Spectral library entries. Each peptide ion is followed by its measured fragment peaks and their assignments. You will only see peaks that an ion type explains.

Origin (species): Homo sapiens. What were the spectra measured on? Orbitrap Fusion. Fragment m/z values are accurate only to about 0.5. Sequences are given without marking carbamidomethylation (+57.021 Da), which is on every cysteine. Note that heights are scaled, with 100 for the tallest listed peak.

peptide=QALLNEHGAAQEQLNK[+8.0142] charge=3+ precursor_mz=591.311
155.03 100 y1
172.12 27 a2
182.07 40 b2-18
200.12 38 b2
269.11 74 y2
295.12 23 b3-18
382.28 40 y3
408.20 24 b4-18
510.28 29 y4
522.24 59 b5-18
552.34 45 y10^2
622.24 22 y5-17
639.34 26 y5
651.35 50 b6-18
673.98 35 y12^2
730.49 42 y13^2
838.36 39 y7
966.46 61 y9
967.45 47 y9 M+1
Reliability: confident, 99%

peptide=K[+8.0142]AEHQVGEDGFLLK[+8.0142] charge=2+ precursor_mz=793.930
137.10 100 y1-18
155.04 81 y1
250.18 19 y2-18
268.20 89 y2
319.18 21 b3-18
337.14 20 b3
381.23 42 y3
446.28 17 a4
456.23 18 b4-18
474.21 43 b4
530.35 51 b10^2
585.34 67 y5
586.26 25 y5 M+1
602.27 37 b5
625.82 45 y11^2
660.45 54 b12^2
673.31 20 a6
700.41 22 y6
701.31 38 b6
726.04 28 y13^2
784.69 19 precursor-18^2
829.37 19 y7
886.45 70 y8
985.46 67 y9
986.48 42 y9 M+1
1002.38 29 b9
1059.43 39 b10
1113.52 30 y10
1114.51 23 y10 M+1
1206.52 77 b11
1207.48 57 b11 M+1
1250.61 28 y11
1251.57 19 y11 M+1
1319.57 65 b12
1320.54 52 b12 M+1
1432.65 19 b13
1433.68 20 y13-17
Reliability: confident, 99%

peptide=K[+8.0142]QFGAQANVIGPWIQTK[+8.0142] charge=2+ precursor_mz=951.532
155.07 14 y1
159.06 20 Imm-W
247.18 31 b2-18
256.12 37 y2
265.11 15 b2
366.18 31 y3-18
367.19 33 y3-17
384.24 31 y3 or a3
394.18 16 b3-18
412.28 17 b3
497.29 32 y4
525.28 14 y9^2
540.22 14 b5
668.36 19 b6
780.41 40 y6
781.38 15 y6 M+1
819.39 15 y7-18 or y15^2
820.36 16 y7-17
837.41 100 y7
838.46 28 y7 M+1
853.36 18 b8
942.70 29 precursor-18^2
1049.56 29 y9
1065.53 55 b10
1066.50 32 b10 M+1
1122.50 47 b11
1123.51 19 b11 M+1
1163.61 25 y10
1234.68 22 y11
1235.57 16 y11 M+1
1362.67 15 y12
1405.62 14 b13
1490.73 28 y14
1491.67 15 y14 M+1
1518.64 17 b14
1637.73 23 y15
1638.71 20 y15 M+1
Reliability: confident, 99%